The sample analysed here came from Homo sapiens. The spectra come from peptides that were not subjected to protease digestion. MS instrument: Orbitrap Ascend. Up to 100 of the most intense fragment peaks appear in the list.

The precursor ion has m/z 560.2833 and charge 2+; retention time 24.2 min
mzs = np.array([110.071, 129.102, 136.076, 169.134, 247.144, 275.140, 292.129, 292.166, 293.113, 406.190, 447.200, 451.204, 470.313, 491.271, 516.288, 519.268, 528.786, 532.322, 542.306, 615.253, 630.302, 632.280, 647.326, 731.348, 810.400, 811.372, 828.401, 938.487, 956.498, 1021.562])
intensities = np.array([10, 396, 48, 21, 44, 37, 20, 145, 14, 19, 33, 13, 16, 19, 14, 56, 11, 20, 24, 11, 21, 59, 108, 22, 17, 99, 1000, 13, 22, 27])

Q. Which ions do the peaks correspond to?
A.
| m/z | ion |
|---|---|
| 110.07 | Imm-H |
| 136.08 | Imm-Y |
| 275.14 | b2-NH3 |
| 292.13 | y2-H2O |
| 292.17 | b2 |
| 293.11 | y2-NH3 |
| 406.19 | y7-NH3++ |
| 447.20 | y3 |
| 451.20 | internal ANHQ |
| 519.27 | internal PVANH |
| 615.25 | y5-NH3 |
| 632.28 | y5 |
| 647.33 | internal PVANHQ |
| 731.35 | y6 |
| 811.37 | y7-NH3 |
| 828.40 | y7 |
| 938.49 | b8 |
| 956.50 | y8 |

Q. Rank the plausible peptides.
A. YKPVANHQY
ID confidence: 99%